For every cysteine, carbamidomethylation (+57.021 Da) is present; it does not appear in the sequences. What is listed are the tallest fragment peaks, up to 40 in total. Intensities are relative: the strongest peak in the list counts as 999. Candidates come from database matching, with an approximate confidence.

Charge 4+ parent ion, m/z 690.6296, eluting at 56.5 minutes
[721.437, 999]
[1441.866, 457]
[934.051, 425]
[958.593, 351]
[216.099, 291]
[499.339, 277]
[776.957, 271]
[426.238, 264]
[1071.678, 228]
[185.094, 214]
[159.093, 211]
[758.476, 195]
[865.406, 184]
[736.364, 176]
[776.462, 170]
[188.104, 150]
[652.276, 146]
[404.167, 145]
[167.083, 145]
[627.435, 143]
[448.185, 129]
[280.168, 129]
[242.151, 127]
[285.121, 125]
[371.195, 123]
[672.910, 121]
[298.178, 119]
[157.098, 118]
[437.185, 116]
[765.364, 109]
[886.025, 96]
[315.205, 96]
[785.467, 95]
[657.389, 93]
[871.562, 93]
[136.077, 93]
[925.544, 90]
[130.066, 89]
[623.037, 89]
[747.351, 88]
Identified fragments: 136.08: Y immonium | 157.10: internal-PS-CO | 159.09: W immonium | 167.08: internal-PS-H2O | 185.09: internal-PS | 188.10: a2 | 216.10: b2 | 242.15: internal-LQ | 280.17: internal-PSL-H2O | 285.12: b3-H2O | 298.18: internal-PSL | 371.20: internal-PSSV | 426.24: internal-LQPS | 437.19: internal-SYW | 448.19: b4-H2O | 499.34: y4 | 623.04: y17(3+) | 627.44: y5 | 652.28: b5 | 672.91: y12(2+) | 721.44: y13(2+) | 747.35: b6-H2O | 758.48: y6 | 765.36: b6 | 776.46: y14-H2O(2+) | 776.96: y14-NH3(2+) | 785.47: y14(2+) | 871.56: y7 | 925.54: y17-NH3(2+) | 934.05: y17(2+) | 958.59: y8 | 1071.68: y9 | 1441.87: y13
Interpretation: NTSYWLQPSLQPSSVISIMKPVRK
Chance of being right: 99%
Other contenders: nothing close
Modified residues: none; Precursor error: +1.9 ppm; Intensity explained: 88%; Backbone bonds with an ion: 13 of 23; Observed mass: 2758.489 Da; Specificity: one end was not made by the enzyme

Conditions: Proteolysis: trypsin. Setup: Orbitrap Exploris 480, HCD.